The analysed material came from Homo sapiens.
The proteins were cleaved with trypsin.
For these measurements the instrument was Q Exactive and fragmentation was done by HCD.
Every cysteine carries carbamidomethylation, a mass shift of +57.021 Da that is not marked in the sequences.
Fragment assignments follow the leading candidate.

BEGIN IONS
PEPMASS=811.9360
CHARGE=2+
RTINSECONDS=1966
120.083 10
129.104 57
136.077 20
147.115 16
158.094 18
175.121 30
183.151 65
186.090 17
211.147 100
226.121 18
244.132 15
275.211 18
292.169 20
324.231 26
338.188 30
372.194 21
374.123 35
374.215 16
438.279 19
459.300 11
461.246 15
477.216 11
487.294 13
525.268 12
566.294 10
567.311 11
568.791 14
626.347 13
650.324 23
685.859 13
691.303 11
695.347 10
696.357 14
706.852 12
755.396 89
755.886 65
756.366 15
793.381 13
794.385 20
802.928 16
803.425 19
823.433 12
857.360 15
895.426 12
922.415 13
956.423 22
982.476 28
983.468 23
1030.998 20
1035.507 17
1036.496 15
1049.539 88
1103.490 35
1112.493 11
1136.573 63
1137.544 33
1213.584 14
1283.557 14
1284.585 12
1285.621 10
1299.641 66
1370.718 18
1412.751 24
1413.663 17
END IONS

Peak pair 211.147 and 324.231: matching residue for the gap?
The gap comes to 113.084. The residue that fits is leucine or isoleucine (L/I), residue mass 113.084.

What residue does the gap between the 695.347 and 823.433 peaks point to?
Observed difference: 128.086. Matching residue: lysine (K). Residue mass: 128.095.

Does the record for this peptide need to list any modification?
No.

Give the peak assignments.
y1 +R (175.121); y2 +Y (338.188); y5 +VEE (695.347); y6 +K (823.433); y8 +PE (1049.539); y8(2+) (525.268); y9 +S (1136.573); y9(2+) (568.791); y10 +Y (1299.641); y10(2+) (650.324); y12(2+) +PI (755.396); b2 +LP (211.147); b3 +I (324.231); b4 +Y (487.294); y1-NH3 (158.094); a2 (183.151); a4 (459.300); prec-H2O(2+) (802.928); prec-NH3(2+) (803.425); internal PIY (374.215); internal PIYS (461.246); imm(Y) (136.077)

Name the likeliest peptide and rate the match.
- LPIYSPEKVEEYR (confidence 0.99)

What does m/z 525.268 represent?
Peak at m/z 525.268, assigned y8(2+): the last 8 residues (PEKVEEYR), charge 2+.

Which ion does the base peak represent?
That's b2 at m/z 211.147, in other words the first 2 residues (LP), charge 1+.

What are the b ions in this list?
b2, b3 and b4.

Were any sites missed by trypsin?
1, C-terminal to K8.